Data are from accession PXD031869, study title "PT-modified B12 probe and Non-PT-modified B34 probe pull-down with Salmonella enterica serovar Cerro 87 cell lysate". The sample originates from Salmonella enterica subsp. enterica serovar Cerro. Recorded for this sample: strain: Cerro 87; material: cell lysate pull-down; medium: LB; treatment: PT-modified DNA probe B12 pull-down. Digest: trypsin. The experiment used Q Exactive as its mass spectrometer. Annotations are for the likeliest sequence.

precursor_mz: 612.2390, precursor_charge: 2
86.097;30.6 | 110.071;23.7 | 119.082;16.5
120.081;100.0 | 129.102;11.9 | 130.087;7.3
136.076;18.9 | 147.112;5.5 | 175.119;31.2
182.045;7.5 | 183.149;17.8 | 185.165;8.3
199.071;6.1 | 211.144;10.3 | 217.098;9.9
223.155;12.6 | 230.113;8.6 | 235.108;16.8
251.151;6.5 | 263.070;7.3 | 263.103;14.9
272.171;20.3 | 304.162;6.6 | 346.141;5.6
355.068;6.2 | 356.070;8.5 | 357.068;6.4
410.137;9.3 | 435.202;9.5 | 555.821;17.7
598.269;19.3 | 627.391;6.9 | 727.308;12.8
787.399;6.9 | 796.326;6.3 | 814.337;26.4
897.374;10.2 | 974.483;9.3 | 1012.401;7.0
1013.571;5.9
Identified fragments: 120.081 -> imm(F), 136.076 -> imm(Y), 175.119 -> y1, 235.108 -> a2, 263.070 -> DM[Oxidation] internal, 263.103 -> b2, 304.162 -> y2, 346.141 -> b3-CH4SO, 410.137 -> b3, 435.202 -> y3, 598.269 -> y4, 727.308 -> y5, 796.326 -> y6-H2O, 814.337 -> y6, 897.374 -> y7-CH4SO, 1012.401 -> y8-CH4SO
Peptide matches:
1. FDM[Oxidation]SEYMER (0.99)
Modified residues: oxidation on M3; Elemental formula: C51H74N12O19S2; Calculated mass: 1222.4635 Da; Explained intensity: 53%; Bonds covered: 7 of 8; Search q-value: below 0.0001; Measured neutral mass: 1222.463 Da; Order not fixed by the main ion series: F1-D2